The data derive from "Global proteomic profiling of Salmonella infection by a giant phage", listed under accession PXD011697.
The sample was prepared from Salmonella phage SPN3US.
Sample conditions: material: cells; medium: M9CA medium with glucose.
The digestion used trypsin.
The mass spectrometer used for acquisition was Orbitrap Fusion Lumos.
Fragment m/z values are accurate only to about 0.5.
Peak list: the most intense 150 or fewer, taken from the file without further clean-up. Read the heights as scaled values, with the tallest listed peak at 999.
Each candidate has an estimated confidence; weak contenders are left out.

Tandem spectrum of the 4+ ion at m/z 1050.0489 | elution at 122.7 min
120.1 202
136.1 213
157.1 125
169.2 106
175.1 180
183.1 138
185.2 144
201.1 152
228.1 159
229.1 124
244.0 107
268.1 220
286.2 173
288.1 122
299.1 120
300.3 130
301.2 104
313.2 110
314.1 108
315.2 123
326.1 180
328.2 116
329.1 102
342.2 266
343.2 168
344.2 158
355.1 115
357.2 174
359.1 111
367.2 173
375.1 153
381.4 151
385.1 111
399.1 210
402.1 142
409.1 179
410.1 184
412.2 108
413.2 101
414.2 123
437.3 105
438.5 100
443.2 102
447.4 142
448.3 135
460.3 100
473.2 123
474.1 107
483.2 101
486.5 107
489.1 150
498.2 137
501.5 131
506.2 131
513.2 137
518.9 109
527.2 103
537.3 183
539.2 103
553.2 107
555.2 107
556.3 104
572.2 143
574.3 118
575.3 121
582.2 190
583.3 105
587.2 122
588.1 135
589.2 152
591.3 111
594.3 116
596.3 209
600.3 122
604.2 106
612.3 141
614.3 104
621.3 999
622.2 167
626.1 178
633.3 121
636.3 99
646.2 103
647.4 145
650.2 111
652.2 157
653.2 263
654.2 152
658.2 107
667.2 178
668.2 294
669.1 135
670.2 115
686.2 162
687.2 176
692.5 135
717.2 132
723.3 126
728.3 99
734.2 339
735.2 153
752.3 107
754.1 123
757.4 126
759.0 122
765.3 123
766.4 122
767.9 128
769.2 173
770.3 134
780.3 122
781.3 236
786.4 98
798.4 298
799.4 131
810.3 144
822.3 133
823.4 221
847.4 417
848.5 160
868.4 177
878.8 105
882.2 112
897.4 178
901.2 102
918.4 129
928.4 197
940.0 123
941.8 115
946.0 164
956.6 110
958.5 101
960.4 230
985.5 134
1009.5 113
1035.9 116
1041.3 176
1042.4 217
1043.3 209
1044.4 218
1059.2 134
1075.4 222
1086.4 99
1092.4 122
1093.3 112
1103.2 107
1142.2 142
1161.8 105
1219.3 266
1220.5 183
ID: LATVWNIPVATNVSTADFIIQSPHFNDAVDILIPDYAR
Certainty: good, 90%
Mods: none; Molecular formula: C193H294N48O57; Monoisotopic mass: 4196.1582 Da; Precursor error: +2.0 ppm; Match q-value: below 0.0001; Measured neutral mass: 4196.166 Da; Residues whose order the peaks leave open: L1-A2, W5-I7, P8-V29, P34-D35, Y36-A37
Fragment assignments:
621.3,y5
847.4,y7
734.2,y6
798.4,b7
960.4,y8
1075.4,y9
136.1,Y immonium
120.1,F immonium
175.1,y1
409.1,y3
286.2,b3
622.2,y5 iso1
848.5,y7 iso1
735.2,y6 iso1
185.2,b2
799.4,b7 iso1
385.1,b4